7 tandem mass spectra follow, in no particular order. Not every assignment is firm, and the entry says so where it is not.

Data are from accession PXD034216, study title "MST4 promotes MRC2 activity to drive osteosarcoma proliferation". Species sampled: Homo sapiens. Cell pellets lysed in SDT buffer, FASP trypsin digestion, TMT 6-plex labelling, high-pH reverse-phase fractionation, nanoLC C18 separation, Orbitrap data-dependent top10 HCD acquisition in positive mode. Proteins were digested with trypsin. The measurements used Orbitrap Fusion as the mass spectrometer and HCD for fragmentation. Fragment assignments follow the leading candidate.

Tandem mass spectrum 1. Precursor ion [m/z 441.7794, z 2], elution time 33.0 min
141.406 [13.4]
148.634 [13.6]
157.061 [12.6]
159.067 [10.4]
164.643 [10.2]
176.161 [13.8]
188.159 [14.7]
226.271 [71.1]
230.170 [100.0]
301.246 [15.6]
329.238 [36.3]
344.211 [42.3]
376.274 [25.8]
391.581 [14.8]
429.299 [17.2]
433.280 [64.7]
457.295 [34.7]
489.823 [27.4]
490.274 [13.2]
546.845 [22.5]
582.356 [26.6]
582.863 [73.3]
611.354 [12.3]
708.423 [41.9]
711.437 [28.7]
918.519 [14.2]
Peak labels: -
Peptide call: unidentified

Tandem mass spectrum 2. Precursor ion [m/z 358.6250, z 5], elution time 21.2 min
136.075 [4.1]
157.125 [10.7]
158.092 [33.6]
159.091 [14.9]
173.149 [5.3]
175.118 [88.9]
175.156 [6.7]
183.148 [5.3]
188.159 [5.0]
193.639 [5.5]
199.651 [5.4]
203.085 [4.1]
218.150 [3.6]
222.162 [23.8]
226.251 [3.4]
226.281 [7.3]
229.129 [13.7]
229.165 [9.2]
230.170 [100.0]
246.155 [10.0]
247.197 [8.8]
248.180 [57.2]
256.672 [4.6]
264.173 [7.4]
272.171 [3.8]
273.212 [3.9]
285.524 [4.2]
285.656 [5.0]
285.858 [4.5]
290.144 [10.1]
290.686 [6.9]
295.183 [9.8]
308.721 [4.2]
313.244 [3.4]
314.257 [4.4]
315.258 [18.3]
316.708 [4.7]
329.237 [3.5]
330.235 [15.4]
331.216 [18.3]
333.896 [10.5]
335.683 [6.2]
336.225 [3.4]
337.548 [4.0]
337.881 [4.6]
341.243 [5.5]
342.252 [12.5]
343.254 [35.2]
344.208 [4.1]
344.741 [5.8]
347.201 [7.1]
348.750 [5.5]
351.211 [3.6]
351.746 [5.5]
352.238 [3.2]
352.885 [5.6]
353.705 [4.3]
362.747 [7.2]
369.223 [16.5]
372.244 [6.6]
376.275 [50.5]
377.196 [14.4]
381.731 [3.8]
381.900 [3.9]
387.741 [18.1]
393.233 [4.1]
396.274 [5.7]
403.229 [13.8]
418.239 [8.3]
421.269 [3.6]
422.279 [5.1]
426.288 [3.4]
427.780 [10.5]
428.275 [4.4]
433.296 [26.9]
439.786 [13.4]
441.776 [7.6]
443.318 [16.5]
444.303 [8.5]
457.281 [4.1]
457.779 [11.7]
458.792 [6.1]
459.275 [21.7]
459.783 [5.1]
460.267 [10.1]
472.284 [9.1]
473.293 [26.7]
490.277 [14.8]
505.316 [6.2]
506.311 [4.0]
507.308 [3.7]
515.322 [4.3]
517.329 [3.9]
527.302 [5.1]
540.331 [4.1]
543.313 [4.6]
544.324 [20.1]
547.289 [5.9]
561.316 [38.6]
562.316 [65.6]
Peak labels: -
Peptide call: no confident match

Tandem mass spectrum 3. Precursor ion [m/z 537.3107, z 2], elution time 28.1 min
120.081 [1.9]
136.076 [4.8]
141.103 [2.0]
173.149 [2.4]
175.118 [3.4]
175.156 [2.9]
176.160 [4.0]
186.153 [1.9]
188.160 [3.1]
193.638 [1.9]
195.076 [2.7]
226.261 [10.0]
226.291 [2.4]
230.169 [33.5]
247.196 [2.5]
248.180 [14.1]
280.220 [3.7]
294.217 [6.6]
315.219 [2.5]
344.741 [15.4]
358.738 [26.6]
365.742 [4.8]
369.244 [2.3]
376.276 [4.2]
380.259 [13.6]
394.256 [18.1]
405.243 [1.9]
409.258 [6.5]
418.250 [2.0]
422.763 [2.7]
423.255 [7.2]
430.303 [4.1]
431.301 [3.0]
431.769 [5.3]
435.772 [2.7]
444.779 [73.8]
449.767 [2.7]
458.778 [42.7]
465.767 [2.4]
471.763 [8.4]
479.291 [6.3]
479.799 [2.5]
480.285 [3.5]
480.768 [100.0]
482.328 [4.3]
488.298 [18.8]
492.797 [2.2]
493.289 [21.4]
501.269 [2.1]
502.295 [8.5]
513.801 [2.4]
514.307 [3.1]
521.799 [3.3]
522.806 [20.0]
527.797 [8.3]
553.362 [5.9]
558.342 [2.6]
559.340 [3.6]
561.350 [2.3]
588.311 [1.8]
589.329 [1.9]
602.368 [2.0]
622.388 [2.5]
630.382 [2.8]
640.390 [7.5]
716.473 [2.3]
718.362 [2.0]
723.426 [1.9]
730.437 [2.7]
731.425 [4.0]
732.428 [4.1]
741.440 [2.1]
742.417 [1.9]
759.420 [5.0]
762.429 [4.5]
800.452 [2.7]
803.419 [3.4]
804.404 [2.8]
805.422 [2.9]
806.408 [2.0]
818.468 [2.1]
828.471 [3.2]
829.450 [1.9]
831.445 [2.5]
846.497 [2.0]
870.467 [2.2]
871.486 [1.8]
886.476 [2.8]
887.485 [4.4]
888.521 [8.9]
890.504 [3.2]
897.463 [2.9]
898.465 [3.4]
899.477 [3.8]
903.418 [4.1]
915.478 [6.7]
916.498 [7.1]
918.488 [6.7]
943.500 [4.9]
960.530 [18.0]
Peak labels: -
Peptide call: unassigned

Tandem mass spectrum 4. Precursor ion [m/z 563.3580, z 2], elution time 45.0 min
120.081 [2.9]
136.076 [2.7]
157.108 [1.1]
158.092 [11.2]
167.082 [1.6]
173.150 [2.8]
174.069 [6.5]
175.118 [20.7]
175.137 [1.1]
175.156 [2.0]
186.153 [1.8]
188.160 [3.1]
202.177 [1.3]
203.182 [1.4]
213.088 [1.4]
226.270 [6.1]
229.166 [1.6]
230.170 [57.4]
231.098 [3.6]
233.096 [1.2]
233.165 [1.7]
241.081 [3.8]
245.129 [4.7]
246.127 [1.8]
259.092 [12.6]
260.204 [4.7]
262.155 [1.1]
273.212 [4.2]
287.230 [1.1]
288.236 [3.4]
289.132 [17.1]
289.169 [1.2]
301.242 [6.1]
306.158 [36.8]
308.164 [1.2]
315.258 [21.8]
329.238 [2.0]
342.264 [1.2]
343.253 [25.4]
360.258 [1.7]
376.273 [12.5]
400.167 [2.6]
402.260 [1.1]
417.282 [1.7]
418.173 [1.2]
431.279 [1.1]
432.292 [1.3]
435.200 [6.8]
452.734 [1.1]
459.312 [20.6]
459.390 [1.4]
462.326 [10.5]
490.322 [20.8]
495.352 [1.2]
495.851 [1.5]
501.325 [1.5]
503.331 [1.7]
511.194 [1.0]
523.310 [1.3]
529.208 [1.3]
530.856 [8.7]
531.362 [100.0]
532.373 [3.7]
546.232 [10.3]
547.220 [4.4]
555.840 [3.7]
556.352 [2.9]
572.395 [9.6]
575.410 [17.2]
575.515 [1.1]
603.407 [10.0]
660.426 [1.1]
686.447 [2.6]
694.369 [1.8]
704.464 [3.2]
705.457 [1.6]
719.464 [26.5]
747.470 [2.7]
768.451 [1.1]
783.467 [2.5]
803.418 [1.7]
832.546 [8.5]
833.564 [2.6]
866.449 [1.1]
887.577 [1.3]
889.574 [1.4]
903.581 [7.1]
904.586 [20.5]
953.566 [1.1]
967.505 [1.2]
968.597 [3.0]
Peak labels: -
Peptide call: no peptide assigned

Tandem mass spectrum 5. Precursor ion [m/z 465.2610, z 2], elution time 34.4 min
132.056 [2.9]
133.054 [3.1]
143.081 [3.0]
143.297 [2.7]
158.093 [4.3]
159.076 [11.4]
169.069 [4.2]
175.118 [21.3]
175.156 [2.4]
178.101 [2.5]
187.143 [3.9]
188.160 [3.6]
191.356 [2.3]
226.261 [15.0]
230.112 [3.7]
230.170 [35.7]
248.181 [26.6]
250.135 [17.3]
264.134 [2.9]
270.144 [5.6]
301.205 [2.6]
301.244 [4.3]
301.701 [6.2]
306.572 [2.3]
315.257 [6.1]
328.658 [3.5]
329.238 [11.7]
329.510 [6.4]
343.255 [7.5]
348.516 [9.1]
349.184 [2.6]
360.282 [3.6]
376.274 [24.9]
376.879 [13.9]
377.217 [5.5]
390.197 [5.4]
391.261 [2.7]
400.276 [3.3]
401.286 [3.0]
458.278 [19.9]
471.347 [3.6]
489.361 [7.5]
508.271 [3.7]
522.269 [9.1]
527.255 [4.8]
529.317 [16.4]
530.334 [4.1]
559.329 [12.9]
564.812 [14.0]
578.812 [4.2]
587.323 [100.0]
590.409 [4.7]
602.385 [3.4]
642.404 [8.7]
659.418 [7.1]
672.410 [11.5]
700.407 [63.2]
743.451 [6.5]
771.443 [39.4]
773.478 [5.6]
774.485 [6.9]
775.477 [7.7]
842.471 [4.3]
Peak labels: -
Peptide call: no confident match

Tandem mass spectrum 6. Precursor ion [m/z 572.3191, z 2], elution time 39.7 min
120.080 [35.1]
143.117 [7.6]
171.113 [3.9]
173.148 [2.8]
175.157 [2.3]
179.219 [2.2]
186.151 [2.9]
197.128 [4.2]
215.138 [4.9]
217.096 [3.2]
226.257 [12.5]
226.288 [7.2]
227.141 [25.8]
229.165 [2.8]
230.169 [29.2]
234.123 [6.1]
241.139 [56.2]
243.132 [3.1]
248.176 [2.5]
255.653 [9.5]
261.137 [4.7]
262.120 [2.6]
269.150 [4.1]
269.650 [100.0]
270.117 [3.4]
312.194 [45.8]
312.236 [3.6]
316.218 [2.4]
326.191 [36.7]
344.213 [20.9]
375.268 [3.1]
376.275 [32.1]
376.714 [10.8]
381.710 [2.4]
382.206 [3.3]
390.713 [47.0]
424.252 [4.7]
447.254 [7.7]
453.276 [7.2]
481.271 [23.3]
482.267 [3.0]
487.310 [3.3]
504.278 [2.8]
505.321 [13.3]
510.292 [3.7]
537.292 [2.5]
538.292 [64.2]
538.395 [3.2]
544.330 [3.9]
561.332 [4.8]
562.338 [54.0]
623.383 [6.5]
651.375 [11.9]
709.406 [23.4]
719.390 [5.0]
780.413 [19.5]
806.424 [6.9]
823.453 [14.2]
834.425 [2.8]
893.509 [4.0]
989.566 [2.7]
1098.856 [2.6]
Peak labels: -
Peptide call: none found

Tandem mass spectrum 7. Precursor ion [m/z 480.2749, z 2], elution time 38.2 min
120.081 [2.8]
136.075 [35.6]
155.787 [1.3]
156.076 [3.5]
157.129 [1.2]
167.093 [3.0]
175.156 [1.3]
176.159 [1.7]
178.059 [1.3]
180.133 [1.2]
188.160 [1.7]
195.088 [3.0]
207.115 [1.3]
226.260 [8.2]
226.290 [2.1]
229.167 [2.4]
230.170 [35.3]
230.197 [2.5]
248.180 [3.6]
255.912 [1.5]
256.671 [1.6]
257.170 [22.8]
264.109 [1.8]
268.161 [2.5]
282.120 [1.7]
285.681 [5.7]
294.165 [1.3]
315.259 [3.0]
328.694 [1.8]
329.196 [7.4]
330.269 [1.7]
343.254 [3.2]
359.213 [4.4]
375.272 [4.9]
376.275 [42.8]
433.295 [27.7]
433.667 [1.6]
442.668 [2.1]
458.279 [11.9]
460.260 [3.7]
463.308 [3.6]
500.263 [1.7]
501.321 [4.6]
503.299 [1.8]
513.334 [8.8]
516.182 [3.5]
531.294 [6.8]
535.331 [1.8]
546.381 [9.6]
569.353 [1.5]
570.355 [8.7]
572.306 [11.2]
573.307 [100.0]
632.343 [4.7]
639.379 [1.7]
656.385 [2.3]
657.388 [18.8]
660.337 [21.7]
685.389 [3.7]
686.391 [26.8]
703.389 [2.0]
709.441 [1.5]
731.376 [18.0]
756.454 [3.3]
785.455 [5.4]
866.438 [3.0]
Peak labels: -
Peptide call: not identified